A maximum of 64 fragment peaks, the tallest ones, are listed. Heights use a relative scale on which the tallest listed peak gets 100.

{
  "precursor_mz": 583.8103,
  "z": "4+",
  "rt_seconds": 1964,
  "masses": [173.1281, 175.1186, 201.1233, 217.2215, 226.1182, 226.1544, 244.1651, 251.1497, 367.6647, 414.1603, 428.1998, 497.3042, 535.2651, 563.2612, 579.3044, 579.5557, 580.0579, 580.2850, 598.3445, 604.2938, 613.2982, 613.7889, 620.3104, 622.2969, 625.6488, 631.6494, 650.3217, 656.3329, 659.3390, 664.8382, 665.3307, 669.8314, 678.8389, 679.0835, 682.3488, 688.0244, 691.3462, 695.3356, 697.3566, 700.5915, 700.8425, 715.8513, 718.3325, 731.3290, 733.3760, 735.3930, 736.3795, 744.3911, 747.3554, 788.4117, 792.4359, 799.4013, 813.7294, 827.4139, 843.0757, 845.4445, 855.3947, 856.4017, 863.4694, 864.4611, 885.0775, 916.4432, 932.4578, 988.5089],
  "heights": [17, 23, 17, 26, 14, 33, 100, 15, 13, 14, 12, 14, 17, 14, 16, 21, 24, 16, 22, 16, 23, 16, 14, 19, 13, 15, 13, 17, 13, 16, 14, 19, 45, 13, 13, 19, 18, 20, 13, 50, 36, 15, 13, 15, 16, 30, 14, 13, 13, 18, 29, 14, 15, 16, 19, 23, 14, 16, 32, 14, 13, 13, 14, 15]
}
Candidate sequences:
  KLDSTQTAHSSSLIAGHTGPVPK, probability 0.99
Error: -2.6 ppm; Bond coverage: 12 of 22; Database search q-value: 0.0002; From protein: Ubinuclein-2 (Ubn2, Q80WC1); Residues whose order the peaks leave open: K1-D3, S4-A8, H9-S10, P20-V21, P22-K23
Peak labels: 244.1651 (y2), 497.3042 (y5), 598.3445 (y6), 792.4359 (y8), 863.4694 (y9), 744.3911 (y15²⁺), 988.5089 (y20²⁺), 659.3390 (y20³⁺), 845.4445 (b8), 535.2651 (b10²⁺), 622.2969 (b12²⁺), 678.8389 (b13²⁺), 735.3930 (b14²⁺), 799.4013 (b16²⁺), 631.6494 (b19³⁺), 226.1544 (y2-H2O), 656.3329 (b6-NH3), 827.4139 (b8-H2O), 613.2982 (b12-H2O²⁺), 613.7889 (b12-NH3²⁺), 669.8314 (b13-H2O²⁺), 579.3044 (precursor-H2O⁴⁺), 579.5557 (precursor-NH3⁴⁺), 173.1281 (internal SL-CO), 201.1233 (internal SL)

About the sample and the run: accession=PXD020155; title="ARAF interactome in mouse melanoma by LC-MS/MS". The sample analysed here came from Mus musculus. Recorded for this sample: strain: NRAS-mutated mouse melanoma cells; material: cultured melanoma cells; medium: HAM F-12 with 10% fetal bovine serum; extract: anti-ARAF immunoprecipitation, on-bead tryptic digest. Proteolysis was carried out with trypsin. The spectra come from Q Exactive HF-X, and fragmentation was by HCD.